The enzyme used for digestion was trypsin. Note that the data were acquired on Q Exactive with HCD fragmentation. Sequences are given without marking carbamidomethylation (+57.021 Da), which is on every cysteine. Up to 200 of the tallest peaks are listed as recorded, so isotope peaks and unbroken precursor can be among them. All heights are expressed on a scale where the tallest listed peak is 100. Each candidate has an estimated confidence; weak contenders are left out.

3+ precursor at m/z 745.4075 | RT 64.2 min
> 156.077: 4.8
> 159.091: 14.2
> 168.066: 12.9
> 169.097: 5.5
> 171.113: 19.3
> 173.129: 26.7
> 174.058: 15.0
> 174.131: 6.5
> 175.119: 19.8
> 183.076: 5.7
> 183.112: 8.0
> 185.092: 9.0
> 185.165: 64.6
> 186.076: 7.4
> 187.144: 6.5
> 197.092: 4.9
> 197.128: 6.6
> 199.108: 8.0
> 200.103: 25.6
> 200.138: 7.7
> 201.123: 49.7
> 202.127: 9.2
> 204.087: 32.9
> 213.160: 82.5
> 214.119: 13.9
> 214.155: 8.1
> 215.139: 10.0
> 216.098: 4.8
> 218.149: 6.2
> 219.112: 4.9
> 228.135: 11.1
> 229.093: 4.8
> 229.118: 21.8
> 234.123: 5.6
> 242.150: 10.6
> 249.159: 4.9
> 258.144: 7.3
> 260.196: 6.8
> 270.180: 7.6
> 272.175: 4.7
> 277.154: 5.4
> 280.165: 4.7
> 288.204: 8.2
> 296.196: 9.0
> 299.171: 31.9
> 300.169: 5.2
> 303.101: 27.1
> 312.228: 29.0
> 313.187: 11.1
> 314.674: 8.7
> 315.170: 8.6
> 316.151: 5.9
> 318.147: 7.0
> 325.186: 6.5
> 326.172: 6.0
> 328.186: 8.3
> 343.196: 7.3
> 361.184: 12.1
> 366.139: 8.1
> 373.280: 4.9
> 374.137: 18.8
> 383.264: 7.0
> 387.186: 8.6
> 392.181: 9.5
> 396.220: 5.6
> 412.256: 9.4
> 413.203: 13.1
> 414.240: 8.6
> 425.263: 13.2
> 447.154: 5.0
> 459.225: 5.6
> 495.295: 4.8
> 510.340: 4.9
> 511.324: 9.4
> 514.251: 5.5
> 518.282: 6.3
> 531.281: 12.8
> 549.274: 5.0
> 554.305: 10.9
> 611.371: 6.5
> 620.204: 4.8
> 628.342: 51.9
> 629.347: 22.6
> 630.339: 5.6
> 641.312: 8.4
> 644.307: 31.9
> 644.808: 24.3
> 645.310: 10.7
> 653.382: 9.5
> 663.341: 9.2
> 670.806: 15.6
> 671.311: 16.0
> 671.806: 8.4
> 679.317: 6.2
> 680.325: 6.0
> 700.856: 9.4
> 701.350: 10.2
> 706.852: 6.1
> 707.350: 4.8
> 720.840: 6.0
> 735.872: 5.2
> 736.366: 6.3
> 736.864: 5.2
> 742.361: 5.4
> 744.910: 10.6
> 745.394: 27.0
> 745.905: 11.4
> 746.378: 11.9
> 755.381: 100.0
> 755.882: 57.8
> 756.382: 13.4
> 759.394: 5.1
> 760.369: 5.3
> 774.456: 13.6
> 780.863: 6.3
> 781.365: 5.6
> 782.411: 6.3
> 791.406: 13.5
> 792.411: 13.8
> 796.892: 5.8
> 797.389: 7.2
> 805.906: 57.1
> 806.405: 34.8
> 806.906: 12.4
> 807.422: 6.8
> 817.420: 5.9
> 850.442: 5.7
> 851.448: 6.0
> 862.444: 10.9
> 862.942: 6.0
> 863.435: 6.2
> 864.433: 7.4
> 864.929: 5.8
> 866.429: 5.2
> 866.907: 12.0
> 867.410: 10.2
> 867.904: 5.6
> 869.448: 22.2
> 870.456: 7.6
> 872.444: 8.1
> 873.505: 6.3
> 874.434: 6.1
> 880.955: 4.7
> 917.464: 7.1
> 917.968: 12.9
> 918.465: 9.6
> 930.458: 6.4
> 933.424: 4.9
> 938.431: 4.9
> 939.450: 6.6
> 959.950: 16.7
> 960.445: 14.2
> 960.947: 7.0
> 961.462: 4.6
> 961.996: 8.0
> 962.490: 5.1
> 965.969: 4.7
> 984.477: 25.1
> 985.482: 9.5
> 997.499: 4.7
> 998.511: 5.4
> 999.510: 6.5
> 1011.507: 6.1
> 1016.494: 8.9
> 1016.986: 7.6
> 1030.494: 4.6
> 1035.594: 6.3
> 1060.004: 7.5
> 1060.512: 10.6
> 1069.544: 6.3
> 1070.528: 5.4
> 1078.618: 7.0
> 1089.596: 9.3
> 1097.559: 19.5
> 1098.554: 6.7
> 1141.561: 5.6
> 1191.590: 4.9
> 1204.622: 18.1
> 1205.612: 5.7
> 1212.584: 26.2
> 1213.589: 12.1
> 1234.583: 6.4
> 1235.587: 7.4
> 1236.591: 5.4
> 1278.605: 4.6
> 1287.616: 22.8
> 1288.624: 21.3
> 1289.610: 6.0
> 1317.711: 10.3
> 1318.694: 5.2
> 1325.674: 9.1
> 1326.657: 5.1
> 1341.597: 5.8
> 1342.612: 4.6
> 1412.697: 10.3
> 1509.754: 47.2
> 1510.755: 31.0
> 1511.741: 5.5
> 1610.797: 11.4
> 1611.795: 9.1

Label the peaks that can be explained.
y1 175.119, y2 288.204, y3 425.263, y4 554.305, y6 782.411, y7 869.448, y8 984.477, y9 1097.559, y10 1212.584, y11 1325.674, y11²⁺ 663.341, y12 1412.697, y12²⁺ 706.852, y13 1509.754, y13²⁺ 755.381, y14 1610.797, y14²⁺ 805.906, y15²⁺ 862.444, y17²⁺ 961.996, b2 213.160, b3 312.228, b4 383.264, b5 511.324, y14-H2O²⁺ 796.892, y14-NH3²⁺ 797.389, y16-H2O²⁺ 917.464, y16-NH3²⁺ 917.968, a2 185.165, int. VA 171.113, int. SL-CO 173.129, int. SL-H2O 183.112, int. PS 185.092, int. IT-CO 187.144, int. IT-H2O 197.128, int. TP 199.108, int. AQ 200.103, int. SL 201.123, int. QI-CO 214.155, int. IT 215.139, int. QI 242.150, int. VVA 270.180, int. VAQ 299.171, int. AQI 313.187, int. SLD 316.151, int. QIT-H2O 325.186, int. QIT 343.196, int. VAQI 412.256, int. PSLD 413.203, int. PSLDLD 641.312, int. SL-CO isotope 174.131, int. SL isotope 202.127, y12²⁺ isotope 707.350, y13²⁺ isotope 755.882, y13²⁺ 2nd isotope 756.382, y14²⁺ isotope 806.405, y14²⁺ 2nd isotope 806.906, y15²⁺ isotope 862.942, y7 isotope 870.456, y16-NH3²⁺ isotope 918.465, y17²⁺ isotope 962.490, y8 isotope 985.482, y9 isotope 1098.554, y10 isotope 1213.589, y13 isotope 1510.755, y14 isotope 1611.795

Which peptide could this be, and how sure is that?
LVVAQITPSLDLDSEVEHIR (prob. 0.99)
Likely interfering peptide: DLYANTVLSGGTTM(+15.99)YPGIADR, charge 3, m/z 744.36; its peaks: b2 229.118, y3 361.184, b3 392.181, y6 628.342, y7 791.406